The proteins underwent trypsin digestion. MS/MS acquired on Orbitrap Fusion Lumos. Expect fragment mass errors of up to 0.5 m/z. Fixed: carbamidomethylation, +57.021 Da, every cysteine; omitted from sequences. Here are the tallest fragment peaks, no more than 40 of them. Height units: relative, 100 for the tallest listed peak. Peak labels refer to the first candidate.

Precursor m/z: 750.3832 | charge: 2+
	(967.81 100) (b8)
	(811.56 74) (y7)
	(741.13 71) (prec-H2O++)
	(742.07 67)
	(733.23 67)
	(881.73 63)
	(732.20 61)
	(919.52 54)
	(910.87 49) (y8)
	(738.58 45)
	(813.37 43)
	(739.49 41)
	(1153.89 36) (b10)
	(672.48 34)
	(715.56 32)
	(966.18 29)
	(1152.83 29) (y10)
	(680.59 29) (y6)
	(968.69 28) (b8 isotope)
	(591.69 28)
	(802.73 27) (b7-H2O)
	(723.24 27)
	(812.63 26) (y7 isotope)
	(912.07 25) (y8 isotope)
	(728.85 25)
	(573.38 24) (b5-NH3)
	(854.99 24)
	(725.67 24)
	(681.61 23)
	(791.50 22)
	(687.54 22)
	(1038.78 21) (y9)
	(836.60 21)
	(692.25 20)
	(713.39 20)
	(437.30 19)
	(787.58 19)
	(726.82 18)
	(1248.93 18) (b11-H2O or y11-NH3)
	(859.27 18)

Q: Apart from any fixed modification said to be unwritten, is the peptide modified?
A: Modifications to report: none.

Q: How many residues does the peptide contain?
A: Residues: 13.

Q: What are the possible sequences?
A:
1) FSLNQVMFDALSK [0.99]